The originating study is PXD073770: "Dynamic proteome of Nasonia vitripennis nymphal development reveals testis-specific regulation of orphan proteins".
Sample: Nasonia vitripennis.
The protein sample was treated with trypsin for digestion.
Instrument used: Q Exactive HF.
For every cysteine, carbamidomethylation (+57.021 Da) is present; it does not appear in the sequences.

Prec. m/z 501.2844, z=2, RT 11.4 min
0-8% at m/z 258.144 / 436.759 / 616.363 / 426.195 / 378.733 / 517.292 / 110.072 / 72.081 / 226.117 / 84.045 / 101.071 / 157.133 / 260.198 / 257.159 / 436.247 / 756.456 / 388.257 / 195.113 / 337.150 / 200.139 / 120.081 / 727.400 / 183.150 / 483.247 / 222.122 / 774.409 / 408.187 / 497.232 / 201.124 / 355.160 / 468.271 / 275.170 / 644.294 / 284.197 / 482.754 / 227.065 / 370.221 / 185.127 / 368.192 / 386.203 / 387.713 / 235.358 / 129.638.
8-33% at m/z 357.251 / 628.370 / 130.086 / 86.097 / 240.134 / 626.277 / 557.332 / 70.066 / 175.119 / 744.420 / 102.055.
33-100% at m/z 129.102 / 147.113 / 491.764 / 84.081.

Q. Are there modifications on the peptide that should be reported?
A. Nope.

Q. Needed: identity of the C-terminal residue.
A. K, lysine.

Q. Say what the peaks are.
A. {"y1 +K": 147.113, "y2 +Q": 275.170, "y3 +L": 388.257, "y4 +E": 517.292, "y5 +V": 616.363, "y6 +Q": 744.420, "y7^2 +K": 436.759, "b2 +EK": 258.144, "b3 +Q": 386.203, "b6 +VEL": 727.400, "y1-H2O": 129.102, "y1-NH3": 130.086, "y2-H2O": 257.159, "b2-H2O": 240.134, "b3-H2O": 368.192, "a1": 102.055, "imm(V)": 72.081, "imm(E-H2O)": 84.045, "imm(K-NH3)": 84.081, "imm(L/I)": 86.097, "imm(Q)": 101.071}

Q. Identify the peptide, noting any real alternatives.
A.
#1 EKQVELQK [0.99]

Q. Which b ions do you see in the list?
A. b2, b3 and b6.

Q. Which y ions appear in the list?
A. y1, y2, y3, y4, y5, y6 and y7.

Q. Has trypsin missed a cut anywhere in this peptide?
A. missed=1; after K2.